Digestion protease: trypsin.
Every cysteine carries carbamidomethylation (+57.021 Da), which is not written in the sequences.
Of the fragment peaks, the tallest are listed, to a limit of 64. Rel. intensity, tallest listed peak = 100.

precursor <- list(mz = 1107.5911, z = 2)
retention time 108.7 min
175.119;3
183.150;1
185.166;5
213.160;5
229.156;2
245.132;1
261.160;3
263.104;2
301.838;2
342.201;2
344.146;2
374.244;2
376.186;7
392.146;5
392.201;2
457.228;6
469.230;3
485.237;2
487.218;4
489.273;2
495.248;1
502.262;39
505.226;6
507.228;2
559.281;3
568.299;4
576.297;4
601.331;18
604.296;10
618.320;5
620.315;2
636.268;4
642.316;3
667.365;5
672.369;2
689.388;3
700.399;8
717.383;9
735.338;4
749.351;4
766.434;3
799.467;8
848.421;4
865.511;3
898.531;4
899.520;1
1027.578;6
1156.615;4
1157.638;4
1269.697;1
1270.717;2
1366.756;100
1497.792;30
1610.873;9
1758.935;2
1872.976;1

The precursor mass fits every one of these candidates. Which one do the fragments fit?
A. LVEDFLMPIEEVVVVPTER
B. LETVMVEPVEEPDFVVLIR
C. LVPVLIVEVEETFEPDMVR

A fits best. The number of matched b and y ions is 19 for A, 1 for B and 2 for C.

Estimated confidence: 0.99
Peak labels: y1 +R = 175.12 | y4 +PTE = 502.26 | y5 +V = 601.33 | y6 +V = 700.40 | y7 +V = 799.47 | y8 +V = 898.53 | y9 +E = 1027.58 | y10 +E = 1156.62 | y11 +I = 1269.70 | y12 +P = 1366.76 | y13 +M = 1497.79 | y14 +L = 1610.87 | y16 +DF = 1872.98 | b2 +LV = 213.16 | b3 +E = 342.20 | b4 +D = 457.23 | b5 +F = 604.30 | b6 +L = 717.38 | b7 +M = 848.42 | y4-NH3 = 485.24 | a2 = 185.17 | a6 = 689.39 | internal-LM = 245.13 | internal-FL = 261.16 | internal-DF = 263.10 | internal-VED = 344.15 | internal-DFL = 376.19 | internal-EDF = 392.15 | internal-FLM = 392.20 | internal-PIEE = 469.23 | internal-EDFL = 505.23 | internal-DFLM = 507.23 | internal-PIEEV = 568.30 | internal-PIEEVV = 667.37